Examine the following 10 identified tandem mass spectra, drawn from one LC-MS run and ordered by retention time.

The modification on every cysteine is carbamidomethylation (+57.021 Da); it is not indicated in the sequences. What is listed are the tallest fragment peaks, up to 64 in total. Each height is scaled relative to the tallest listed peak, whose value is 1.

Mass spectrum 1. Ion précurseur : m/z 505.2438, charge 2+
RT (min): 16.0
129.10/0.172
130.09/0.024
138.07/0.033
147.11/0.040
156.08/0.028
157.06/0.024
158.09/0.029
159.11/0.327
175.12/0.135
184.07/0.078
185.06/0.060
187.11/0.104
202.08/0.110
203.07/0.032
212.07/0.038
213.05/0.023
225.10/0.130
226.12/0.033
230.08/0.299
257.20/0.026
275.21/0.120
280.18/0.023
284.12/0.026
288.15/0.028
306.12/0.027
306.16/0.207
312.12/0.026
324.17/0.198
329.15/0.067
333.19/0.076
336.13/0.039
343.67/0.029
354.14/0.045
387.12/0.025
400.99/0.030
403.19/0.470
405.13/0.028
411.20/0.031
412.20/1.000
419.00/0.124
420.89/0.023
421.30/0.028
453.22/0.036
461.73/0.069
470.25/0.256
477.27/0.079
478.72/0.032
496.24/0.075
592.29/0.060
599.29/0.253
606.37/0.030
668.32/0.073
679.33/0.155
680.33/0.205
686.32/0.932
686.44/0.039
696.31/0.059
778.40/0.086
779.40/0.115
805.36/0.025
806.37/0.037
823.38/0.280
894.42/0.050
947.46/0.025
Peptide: SVHSEHSAR
Posterior probability: 0.99
Other contenders: none in contention
Share of listed intensity explained: 65% | Cleavages seen: 7 of 8 | From protein: Protein transport protein Sec16A (SEC16A, O15027) | Location: 1347-1355
Peak labels:
158.09 y(1)-NH3+
159.11 a(2)+
175.12 y(1)+
187.11 b(2)+
225.10 int. HS
306.16 b(3)-H2O+
324.17 b(3)+
333.19 y(3)+
336.13 int. HSE-H2O
343.67 y(6)++
354.14 int. HSE
403.19 y(7)-H2O++
411.20 b(4)+
412.20 y(7)++
453.22 y(4)-NH3+
461.73 y(8)++
470.25 y(4)+
496.24 prec-H2O++
599.29 y(5)+
668.32 y(6)-H2O+
686.32 y(6)+
806.37 y(7)-NH3+
823.38 y(7)+

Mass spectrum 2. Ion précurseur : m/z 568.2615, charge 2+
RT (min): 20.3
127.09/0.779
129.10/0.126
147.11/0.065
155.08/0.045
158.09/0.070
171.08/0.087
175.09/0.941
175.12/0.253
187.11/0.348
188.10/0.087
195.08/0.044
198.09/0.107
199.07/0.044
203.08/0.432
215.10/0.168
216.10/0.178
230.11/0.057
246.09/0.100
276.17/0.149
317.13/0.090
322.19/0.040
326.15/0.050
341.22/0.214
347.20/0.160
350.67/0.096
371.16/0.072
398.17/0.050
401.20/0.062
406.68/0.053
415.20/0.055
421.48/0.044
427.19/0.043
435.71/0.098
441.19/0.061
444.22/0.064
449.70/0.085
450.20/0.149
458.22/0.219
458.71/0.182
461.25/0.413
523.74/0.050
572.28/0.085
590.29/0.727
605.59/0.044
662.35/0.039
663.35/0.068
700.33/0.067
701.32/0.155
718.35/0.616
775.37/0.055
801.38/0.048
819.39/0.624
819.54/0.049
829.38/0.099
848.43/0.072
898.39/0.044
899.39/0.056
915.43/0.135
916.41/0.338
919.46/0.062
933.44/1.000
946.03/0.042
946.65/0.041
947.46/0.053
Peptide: AMNTQENATR
Posterior probability: 0.99
Other contenders: none in contention
Share of listed intensity explained: 68% | Cleavages seen: 8 of 9 | From protein: ATP-binding cassette sub-family B member 6 (ABCB6, Q9NP58) | Location: 441-450
Peak labels:
158.09 y(1)-NH3+
175.09 a(2)+
175.12 y(1)+
188.10 int. NT-CO
198.09 int. NT-H2O
203.08 b(2)+
216.10 int. NT
230.11 int. TQ
246.09 int. MN
276.17 y(2)+
317.13 b(3)+
347.20 y(3)+
350.67 y(6)-H2O++
401.20 y(7)-H2O++
444.22 y(4)-NH3+
458.22 y(8)-H2O++
458.71 y(8)-NH3++
461.25 y(4)+
523.74 y(9)-H2O++
572.28 y(5)-H2O+
590.29 y(5)+
701.32 y(6)-NH3+
718.35 y(6)+
801.38 y(7)-H2O+
819.39 y(7)+
915.43 y(8)-H2O+
916.41 y(8)-NH3+
933.44 y(8)+

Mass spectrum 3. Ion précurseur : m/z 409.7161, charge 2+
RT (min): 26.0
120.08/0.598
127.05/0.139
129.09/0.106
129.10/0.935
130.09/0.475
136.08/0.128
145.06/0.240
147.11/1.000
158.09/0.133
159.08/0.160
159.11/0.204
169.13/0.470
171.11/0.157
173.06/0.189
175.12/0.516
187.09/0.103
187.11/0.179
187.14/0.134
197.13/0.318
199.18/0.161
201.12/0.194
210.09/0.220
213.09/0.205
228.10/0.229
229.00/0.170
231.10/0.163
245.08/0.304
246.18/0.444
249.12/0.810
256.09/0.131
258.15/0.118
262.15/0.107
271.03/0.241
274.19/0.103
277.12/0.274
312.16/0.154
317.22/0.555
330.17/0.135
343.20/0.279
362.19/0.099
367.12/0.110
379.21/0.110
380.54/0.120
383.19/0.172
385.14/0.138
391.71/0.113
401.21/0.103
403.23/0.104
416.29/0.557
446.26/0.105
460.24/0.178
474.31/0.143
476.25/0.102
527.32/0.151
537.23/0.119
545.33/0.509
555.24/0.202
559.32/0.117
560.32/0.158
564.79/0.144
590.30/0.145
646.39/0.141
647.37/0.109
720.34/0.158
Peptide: DGTEVAVK
Posterior probability: 0.99
Other contenders: none in contention
Share of listed intensity explained: 41% | Cleavages seen: 6 of 7 | From protein: Atypical kinase COQ8B, mitochondrial (COQ8B, Q96D53) | Location: 230-237
Peak labels:
129.10 y(1)-H2O+
130.09 y(1)-NH3+
145.06 a(2)+
147.11 y(1)+
173.06 b(2)+
246.18 y(2)+
256.09 b(3)-H2O+
312.16 int. TEV-H2O
317.22 y(3)+
330.17 int. TEV
343.20 y(7)-H2O++
385.14 b(4)-H2O+
401.21 prec-NH3++
416.29 y(4)+
527.32 y(5)-H2O+
545.33 y(5)+
555.24 b(6)-H2O+

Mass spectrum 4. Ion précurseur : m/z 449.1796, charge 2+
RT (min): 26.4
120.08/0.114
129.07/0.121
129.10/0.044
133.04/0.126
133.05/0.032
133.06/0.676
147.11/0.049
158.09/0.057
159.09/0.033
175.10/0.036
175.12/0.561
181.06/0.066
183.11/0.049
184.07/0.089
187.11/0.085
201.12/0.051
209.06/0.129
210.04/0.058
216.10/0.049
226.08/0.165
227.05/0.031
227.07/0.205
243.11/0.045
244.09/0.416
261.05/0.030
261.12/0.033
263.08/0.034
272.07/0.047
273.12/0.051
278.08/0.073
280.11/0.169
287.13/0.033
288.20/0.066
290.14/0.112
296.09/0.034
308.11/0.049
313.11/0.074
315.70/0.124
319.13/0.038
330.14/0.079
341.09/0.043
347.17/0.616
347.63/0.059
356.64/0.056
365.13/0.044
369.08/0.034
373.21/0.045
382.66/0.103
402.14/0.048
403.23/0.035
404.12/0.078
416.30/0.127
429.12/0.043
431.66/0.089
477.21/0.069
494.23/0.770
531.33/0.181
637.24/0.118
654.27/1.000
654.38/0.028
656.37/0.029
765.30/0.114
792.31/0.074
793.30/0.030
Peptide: DQCFGDR
Posterior probability: 0.99
Other contenders: none in contention
Share of listed intensity explained: 62% | Cleavages seen: 5 of 6 | From protein: Membralin (TMEM259, Q4ZIN3) | Location: 244-250
Peak labels:
120.08 immonium F
133.04 immonium C(cam)
158.09 y(1)-NH3+
175.12 y(1)+
216.10 a(2)+
226.08 b(2)-H2O+
227.07 b(2)-NH3+
244.09 b(2)+
273.12 y(2)-NH3+
280.11 int. CF-CO
290.14 y(2)+
308.11 int. CF
319.13 y(5)-NH3++
330.14 y(3)-NH3+
347.17 y(3)+
365.13 int. CFG
382.66 y(6)-H2O++
404.12 b(3)+
477.21 y(4)-NH3+
494.23 y(4)+
637.24 y(5)-NH3+
654.27 y(5)+
765.30 y(6)-NH3+

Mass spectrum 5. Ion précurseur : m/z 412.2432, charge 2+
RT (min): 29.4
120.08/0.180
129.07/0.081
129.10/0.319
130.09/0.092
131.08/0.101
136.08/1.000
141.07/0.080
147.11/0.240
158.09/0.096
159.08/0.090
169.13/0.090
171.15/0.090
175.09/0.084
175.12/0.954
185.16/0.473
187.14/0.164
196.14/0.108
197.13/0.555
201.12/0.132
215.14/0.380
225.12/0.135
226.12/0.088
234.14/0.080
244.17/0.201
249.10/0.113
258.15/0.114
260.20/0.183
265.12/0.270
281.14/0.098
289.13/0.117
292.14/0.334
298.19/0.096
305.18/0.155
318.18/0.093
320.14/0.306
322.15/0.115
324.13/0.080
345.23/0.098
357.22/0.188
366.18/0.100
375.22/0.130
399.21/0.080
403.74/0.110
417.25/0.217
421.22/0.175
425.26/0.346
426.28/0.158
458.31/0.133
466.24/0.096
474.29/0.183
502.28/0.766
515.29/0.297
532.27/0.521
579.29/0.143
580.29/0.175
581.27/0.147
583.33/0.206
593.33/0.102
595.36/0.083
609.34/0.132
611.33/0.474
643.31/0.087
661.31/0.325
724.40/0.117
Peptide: VEHLAVR
Posterior probability: 0.90
Other contenders: none in contention
Share of listed intensity explained: 14% | Cleavages seen: 5 of 6
Peak labels:
158.09 y(1)-NH3+
175.12 y(1)+
201.12 a(2)+
298.19 y(5)++
345.23 y(3)+
366.18 b(3)+
403.74 prec-NH3++
458.31 y(4)+
595.36 y(5)+
724.40 y(6)+

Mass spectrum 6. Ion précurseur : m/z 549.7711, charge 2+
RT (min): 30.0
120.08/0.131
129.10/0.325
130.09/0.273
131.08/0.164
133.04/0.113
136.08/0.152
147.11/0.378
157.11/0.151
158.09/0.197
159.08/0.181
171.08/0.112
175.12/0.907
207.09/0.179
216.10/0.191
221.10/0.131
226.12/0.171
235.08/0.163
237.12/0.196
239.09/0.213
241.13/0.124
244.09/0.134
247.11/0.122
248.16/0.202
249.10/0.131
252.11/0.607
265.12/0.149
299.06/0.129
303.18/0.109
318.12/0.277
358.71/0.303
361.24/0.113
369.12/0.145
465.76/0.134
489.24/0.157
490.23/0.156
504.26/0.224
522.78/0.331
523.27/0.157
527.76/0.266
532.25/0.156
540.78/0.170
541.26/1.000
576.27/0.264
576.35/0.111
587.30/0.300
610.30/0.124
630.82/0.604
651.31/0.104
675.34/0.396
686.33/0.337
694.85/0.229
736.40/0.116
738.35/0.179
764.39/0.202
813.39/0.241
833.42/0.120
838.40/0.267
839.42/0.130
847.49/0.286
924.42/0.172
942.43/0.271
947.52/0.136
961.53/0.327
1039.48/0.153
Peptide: REYTTICR
Posterior probability: 0.99
Other contenders: none in contention
Share of listed intensity explained: 28% | Cleavages seen: 5 of 7 | From protein: Interferon-inducible double-stranded RNA-dependent protein kinase activator A (PRKRA, O75569) | Location: 157-164
Peak labels:
133.04 immonium C(cam)
136.08 immonium Y
157.11 y(1)-H2O+
158.09 y(1)-NH3+
175.12 y(1)+
318.12 y(2)-NH3+
532.25 b(4)-H2O+
541.26 prec-NH3++
651.31 b(5)+
736.40 a(6)+
764.39 b(6)+
813.39 y(6)+
924.42 b(7)+
942.43 y(7)+
Probable co-eluting peptide: HNTAVSQLTK (2+, m/z 549.80): y(1)+ 147.11, y(2)+ 248.16, b(2)+ 252.11, y(3)+ 361.24, b(7)+ 738.35, y(8)+ 847.49, y(9)+ 961.53

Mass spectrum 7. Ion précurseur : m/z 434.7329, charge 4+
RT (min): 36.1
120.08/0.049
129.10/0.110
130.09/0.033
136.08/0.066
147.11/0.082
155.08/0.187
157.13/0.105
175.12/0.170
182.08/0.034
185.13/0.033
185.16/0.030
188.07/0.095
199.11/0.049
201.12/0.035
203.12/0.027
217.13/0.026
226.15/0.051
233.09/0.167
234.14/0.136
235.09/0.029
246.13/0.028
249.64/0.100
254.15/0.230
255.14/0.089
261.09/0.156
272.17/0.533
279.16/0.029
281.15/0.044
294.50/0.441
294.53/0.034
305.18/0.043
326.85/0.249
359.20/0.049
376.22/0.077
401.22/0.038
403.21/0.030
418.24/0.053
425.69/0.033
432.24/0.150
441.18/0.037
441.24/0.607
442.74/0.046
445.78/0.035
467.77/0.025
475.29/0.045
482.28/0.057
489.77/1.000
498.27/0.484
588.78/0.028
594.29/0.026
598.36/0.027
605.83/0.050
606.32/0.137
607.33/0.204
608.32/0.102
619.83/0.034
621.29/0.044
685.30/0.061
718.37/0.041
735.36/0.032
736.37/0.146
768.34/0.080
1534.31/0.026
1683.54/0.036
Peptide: RKPMRPDPPYPEPR
Posterior probability: 0.99
Other contenders: none in contention
Share of listed intensity explained: 55% | Cleavages seen: 7 of 13 | From protein: Uncharacterized protein C6orf47 (C6orf47, O95873) | Location: 17-30
Peak labels:
136.08 immonium Y
175.12 y(1)+
226.15 int. KP
249.64 y(4)++
255.14 y(2)-NH3+
272.17 y(2)+
294.50 b(7)+++
326.85 b(8)+++
359.20 b(9)+++
401.22 y(3)+
432.24 b(7)-H2O++
441.24 b(7)++
489.77 b(8)++
498.27 y(4)+
619.83 b(10)++

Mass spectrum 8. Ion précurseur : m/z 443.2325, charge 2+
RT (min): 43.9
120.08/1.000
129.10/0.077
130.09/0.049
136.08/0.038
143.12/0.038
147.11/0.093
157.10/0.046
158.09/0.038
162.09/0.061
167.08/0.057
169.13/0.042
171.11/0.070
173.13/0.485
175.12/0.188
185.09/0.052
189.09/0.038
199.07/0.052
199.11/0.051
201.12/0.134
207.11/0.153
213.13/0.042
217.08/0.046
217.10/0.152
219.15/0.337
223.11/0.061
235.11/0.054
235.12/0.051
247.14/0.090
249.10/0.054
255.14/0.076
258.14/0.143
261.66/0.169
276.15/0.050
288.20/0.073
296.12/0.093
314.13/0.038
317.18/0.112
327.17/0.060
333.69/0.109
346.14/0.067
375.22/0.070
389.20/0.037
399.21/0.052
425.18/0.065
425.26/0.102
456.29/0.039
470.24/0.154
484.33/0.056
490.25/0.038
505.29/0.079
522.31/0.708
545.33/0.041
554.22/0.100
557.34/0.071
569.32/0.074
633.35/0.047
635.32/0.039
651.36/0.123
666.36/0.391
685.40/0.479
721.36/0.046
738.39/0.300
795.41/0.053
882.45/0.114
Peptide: FSEPHLR
Posterior probability: 0.99
Other contenders: none in contention
Share of listed intensity explained: 47% | Cleavages seen: 6 of 6 | From protein: GPI-N-acetylgalactosamine transferase PGAP4 (PGAP4, Q9BRR3) | Location: 232-238
Peak labels:
120.08 immonium F
158.09 y(1)-NH3+
175.12 y(1)+
189.09 int. SE-CO
199.07 int. SE-H2O
207.11 a(2)+
217.08 int. SE
217.10 b(2)-H2O+
235.11 b(2)+
235.12 int. PH
261.66 y(4)++
288.20 y(2)+
296.12 int. SEP-H2O
314.13 int. SEP
317.18 y(5)-H2O++
346.14 b(3)-H2O+
425.26 y(3)+
505.29 y(4)-NH3+
522.31 y(4)+
633.35 y(5)-H2O+
651.36 y(5)+
721.36 y(6)-NH3+
738.39 y(6)+
Probable co-eluting peptide: FVTPSEPVAHSR (3+, m/z 442.90): b(2)+ 247.14, y(3)+ 399.21, y(4)+ 470.24, y(5)+ 569.32, y(6)+ 666.36, y(7)+ 795.41, y(8)+ 882.45

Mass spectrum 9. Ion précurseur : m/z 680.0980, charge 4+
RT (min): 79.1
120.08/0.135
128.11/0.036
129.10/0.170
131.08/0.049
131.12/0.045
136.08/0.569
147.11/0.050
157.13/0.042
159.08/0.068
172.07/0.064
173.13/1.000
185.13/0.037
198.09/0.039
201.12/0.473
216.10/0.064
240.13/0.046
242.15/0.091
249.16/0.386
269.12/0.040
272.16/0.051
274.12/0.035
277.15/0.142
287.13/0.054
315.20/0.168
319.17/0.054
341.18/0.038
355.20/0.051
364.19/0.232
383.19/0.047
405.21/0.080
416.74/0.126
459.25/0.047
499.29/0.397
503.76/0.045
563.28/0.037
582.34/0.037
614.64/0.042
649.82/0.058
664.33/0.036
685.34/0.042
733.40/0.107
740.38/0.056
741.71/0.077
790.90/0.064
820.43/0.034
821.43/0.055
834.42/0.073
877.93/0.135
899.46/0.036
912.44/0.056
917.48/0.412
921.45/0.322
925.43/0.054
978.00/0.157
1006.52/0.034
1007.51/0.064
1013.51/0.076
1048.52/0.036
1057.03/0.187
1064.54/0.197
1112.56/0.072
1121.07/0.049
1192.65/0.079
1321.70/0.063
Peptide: TVYLQSALSSSTSAEKFPSPHPSPAK
Posterior probability: 0.99
Other contenders: none in contention
Share of listed intensity explained: 86% | Cleavages seen: 20 of 25 | From protein: Etoposide-induced protein 2.4 homolog (EI24, O14681) | Location: 308-333
Peak labels:
120.08 immonium F
129.10 y(1)-H2O+
131.08 int. SA-CO
136.08 immonium Y
147.11 y(1)+
157.13 int. AL-CO
159.08 int. SA
173.13 a(2)+
185.13 int. AL
198.09 int. QS-H2O
201.12 b(2)+
216.10 int. QS
242.15 int. LQ
249.16 int. YL-CO
269.12 int. QSA-H2O
272.16 int. SAL
277.15 int. YL
287.13 int. QSA
315.20 y(3)+
364.19 b(3)+
405.21 int. YLQ
459.25 y(9)++
499.29 y(5)+
614.64 y(18)+++
733.40 y(7)+
740.38 y(14)++
790.90 y(15)++
820.43 y(8)+
834.42 y(16)++
877.93 y(17)++
899.46 y(9)-H2O+
912.44 y(18)-H2O++
917.48 y(9)+
921.45 y(18)++
978.00 y(19)++
1013.51 y(20)++
1048.52 y(21)-NH3++
1057.03 y(21)++
1064.54 y(10)+
1112.56 y(22)-NH3++
1121.07 y(22)++
1192.65 y(11)+
1321.70 y(12)+

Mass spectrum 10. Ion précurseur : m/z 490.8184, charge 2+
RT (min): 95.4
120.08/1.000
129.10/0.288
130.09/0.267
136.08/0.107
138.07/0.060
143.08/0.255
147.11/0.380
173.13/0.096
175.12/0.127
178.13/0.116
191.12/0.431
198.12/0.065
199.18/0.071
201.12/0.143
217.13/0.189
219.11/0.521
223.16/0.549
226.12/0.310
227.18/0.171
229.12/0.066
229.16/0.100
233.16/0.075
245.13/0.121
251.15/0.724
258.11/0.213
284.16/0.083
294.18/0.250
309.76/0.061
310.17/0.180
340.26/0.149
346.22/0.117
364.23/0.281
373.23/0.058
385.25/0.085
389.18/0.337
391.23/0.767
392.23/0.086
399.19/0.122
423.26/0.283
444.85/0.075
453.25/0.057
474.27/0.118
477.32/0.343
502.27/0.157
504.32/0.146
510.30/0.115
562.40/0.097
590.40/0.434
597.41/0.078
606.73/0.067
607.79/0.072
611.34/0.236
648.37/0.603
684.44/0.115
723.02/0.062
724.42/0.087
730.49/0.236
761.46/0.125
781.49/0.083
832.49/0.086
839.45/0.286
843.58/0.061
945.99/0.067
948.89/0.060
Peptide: HLIILPFK
Posterior probability: 0.99
Other contenders: none in contention
Share of listed intensity explained: 51% | Cleavages seen: 7 of 7 | From protein: Lysosomal cholesterol signaling protein (GPR155, Q7Z3F1) | Location: 716-723
Peak labels:
120.08 immonium F
129.10 y(1)-H2O+
130.09 y(1)-NH3+
147.11 y(1)+
199.18 int. LI-CO
217.13 int. PF-CO
223.16 a(2)+
227.18 int. LI
245.13 int. PF
251.15 b(2)+
294.18 y(2)+
340.26 int. LII
346.22 b(3)-H2O+
364.23 b(3)+
373.23 y(3)-H2O+
391.23 y(3)+
477.32 b(4)+
504.32 y(4)+
562.40 a(5)+
590.40 b(5)+
730.49 y(6)+
843.58 y(7)+

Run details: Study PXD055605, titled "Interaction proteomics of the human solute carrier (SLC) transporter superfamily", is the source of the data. The sample under study is from Homo sapiens. Doxycycline-induced (1 µg/mL, 24 h) tagged SLC in HEK 293 cells; NP-40 lysis, StrepTactin pulldown, SDS elution, SP3 trypsin/Lys-C digestion, C18 stage-tip; label-free nano-LC-MS/MS on Q Exactive with 50 cm C18 column. Digested with trypsin. The instrument was Q Exactive, and the fragmentation method was HCD.